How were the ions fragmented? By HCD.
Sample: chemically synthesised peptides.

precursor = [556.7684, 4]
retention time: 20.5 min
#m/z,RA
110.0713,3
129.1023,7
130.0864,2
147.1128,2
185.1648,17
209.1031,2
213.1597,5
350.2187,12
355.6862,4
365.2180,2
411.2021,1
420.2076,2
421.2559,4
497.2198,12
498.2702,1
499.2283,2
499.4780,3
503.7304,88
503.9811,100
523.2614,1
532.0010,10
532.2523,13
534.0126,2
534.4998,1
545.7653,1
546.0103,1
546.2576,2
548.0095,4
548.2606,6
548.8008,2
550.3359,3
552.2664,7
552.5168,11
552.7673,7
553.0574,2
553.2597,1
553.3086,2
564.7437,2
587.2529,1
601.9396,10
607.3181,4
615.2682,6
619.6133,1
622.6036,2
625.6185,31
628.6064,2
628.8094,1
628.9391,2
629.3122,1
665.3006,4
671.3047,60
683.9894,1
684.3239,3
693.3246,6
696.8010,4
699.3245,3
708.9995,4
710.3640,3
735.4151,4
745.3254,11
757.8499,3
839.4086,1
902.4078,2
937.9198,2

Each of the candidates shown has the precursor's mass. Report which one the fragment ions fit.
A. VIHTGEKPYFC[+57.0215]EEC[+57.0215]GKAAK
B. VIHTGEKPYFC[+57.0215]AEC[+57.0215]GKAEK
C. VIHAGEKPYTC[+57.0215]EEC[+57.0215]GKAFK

Option C, VIHAGEKPYTC[+57.0215]EEC[+57.0215]GKAFK.

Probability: 0.99
Peak labels: 147.11 -> y1, 365.22 -> y3, 550.34 -> y5, 710.36 -> y6, 355.69 -> y6 2+, 839.41 -> y7, 420.21 -> y7 2+, 564.74 -> y9 2+, 615.27 -> y10 2+, 696.80 -> y11 2+, 745.33 -> y12 2+, 497.22 -> y12 3+, 902.41 -> y15 2+, 601.94 -> y15 3+, 937.92 -> y16 2+, 625.62 -> y16 3+, 671.30 -> y17 3+, 503.73 -> y17 4+, 709.00 -> y18 3+, 532.00 -> y18 4+, 213.16 -> b2, 350.22 -> b3, 421.26 -> b4, 607.32 -> b6, 735.42 -> b7, 498.27 -> b9 2+, 628.81 -> b11 2+, 693.32 -> b12 2+, 757.85 -> b13 2+, 129.10 -> y1-H2O, 130.09 -> y1-NH3, 411.20 -> y7-H2O 2+, 684.32 -> b12-H2O 2+, 185.16 -> a2, 552.27 -> prec-H2O 4+, 552.52 -> prec-NH3 4+, 209.10 -> int HA, 110.07 -> imm H, 503.98 -> y17 4+ isotope, 532.25 -> y18 4+ isotope, 552.77 -> prec-NH3 4+ isotope, 629.31 -> b11 2+ isotope